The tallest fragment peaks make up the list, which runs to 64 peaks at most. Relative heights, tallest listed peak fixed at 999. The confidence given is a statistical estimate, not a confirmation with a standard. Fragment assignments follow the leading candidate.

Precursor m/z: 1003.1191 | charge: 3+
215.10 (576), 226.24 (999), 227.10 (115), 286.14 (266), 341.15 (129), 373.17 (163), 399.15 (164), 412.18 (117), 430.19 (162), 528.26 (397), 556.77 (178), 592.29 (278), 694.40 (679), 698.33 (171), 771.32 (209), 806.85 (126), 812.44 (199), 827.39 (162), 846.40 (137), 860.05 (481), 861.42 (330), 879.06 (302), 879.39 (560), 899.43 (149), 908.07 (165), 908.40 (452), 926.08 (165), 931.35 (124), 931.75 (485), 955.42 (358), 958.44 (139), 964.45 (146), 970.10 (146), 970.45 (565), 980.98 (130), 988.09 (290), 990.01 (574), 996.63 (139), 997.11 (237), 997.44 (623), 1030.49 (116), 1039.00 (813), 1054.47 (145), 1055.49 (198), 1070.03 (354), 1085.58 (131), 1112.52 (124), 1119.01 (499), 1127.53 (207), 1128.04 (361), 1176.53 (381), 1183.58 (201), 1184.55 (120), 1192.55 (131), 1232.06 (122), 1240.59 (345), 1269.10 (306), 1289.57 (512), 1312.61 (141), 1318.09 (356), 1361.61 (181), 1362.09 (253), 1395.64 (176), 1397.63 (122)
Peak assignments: 215.10 [b2] | 227.10 [internal PE] | 286.14 [b3] | 341.15 [internal PDAG] | 373.17 [b4] | 399.15 [internal GPED] | 412.18 [b5-H2O] | 430.19 [b5] | 528.26 [y9 2+] | 556.77 [y10 2+] | 592.29 [y11 2+] | 694.40 [y6] | 698.33 [y13 2+] | 771.32 [b8] | 806.85 [b15 2+] | 812.44 [y16-H3PO4 2+] | 861.42 [y16 2+] | 908.07 [y25 3+] | 908.40 [y25 3+ M+1] | 931.35 [b9] | 931.75 [y26 3+] | 958.44 [y8] | 970.10 [y27 3+] | 970.45 [parent-H3PO4 3+] | 990.01 [y19-H3PO4 2+] | 997.11 [parent-H2O 3+] | 997.44 [parent-NH3 3+] | 1030.49 [y19-NH3 2+] | 1039.00 [y19 2+] | 1055.49 [y9] | 1070.03 [y20-H3PO4 2+] | 1085.58 [y11-H3PO4] | 1112.52 [y10] | 1119.01 [y20 2+] | 1127.53 [y21-H3PO4 2+] | 1128.04 [y21-H3PO4 2+ M+1] | 1176.53 [y21 2+] | 1240.59 [y23-H3PO4 2+] | 1269.10 [y24-H3PO4 2+] | 1289.57 [y23 2+] | 1312.61 [y25-H3PO4 2+] | 1318.09 [y24 2+] | 1361.61 [y25 2+] | 1395.64 [y13]
Top hit: VDASGPEDC[+57.0215]PEEGRLPDAGPPS[+79.9663]PATHLR (98%)
Calculated mass: 3006.3179 Da
Intensity explained: 72%
Bond coverage: 15 of 27
Order not fixed by the main ion series: P6-E7, P10-E12, G13-L15, P16-D17, P21-S22, P23-R28

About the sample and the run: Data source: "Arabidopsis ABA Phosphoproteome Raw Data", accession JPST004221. The sample analysed here came from Arabidopsis thaliana. Protease: trypsin. Peptides were fragmented with HCD and the spectra were recorded on Q Exactive.